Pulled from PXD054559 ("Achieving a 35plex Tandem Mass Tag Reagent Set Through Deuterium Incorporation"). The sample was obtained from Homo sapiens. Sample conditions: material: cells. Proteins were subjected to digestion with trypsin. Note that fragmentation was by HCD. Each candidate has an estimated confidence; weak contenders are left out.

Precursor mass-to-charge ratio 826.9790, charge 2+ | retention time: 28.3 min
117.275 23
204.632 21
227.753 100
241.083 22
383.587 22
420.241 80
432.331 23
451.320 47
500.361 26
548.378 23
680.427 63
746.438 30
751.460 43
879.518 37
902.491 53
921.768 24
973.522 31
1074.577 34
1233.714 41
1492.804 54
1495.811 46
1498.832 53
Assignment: [+304.2071]-DGPSIQATQK[+304.2071]
ID confidence: 0.99
Other possibilities: none found
Modified residues: a TMTpro tag on the N-terminus and a TMTpro tag on K10
Chemical formula: C59[13C]14H123N15[15N]4O23
Calculated mass: 1651.9390 Da
Bonds covered: 6 of 9
Protein: Transcription termination factor 2 (TTF2, Q9UNY4)
Location: 297-306
Organism: Homo sapiens
Peak labels:
ion	m/z
b1	420.241
y1	451.320
y3	680.427
y4	751.460
y5	879.518
b6	902.491
b7	973.522
b8	1074.577
y9	1233.714